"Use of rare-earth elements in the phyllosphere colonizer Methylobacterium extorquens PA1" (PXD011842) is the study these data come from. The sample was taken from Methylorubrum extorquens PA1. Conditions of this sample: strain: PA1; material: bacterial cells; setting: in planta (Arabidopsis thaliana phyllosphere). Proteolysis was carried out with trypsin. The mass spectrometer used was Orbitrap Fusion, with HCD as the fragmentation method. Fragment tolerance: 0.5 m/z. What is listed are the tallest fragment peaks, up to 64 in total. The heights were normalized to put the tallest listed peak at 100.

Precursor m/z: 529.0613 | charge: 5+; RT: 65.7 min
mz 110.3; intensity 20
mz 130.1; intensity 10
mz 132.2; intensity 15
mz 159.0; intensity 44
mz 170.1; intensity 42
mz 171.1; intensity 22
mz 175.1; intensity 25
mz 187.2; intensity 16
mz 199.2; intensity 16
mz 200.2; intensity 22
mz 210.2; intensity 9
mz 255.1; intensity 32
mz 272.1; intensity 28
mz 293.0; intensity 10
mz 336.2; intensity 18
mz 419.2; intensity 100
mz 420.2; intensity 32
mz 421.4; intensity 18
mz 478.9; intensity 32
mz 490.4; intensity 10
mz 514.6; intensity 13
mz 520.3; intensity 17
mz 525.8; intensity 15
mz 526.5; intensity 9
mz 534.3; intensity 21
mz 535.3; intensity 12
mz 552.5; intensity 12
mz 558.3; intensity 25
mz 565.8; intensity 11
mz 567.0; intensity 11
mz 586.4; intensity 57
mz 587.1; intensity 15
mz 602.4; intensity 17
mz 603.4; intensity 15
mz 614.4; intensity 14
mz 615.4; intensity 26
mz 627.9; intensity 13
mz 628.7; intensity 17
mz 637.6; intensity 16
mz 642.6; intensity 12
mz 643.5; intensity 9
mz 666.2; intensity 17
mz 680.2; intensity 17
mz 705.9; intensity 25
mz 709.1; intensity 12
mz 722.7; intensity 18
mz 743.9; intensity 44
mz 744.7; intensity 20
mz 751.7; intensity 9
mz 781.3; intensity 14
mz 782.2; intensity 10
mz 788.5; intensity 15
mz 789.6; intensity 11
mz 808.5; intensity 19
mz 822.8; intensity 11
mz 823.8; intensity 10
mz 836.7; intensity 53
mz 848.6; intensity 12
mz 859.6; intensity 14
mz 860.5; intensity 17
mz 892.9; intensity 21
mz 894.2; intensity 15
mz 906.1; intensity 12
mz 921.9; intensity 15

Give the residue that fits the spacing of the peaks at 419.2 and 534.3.
The observed gap, 115.1, agrees with the residue mass of aspartate (D), 115.0.

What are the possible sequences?
WLIDSRDENTGERLDGLHDPFR 99%

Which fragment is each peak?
[(175.1, "y1"), (419.2, "y3"), (534.3, "y4"), (478.9, "y8 2+"), (586.4, "y15 3+"), (743.9, "y19 3+"), (615.4, "b5"), (709.1, "b12 2+"), (272.1, "a2"), (525.8, "parent-H2O 5+"), (110.3, "imm H"), (159.0, "imm W"), (420.2, "y3 13C")]

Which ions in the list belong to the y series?
y1, y3, y4, y8, y15 and y19.

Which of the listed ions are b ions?
b5 and b12.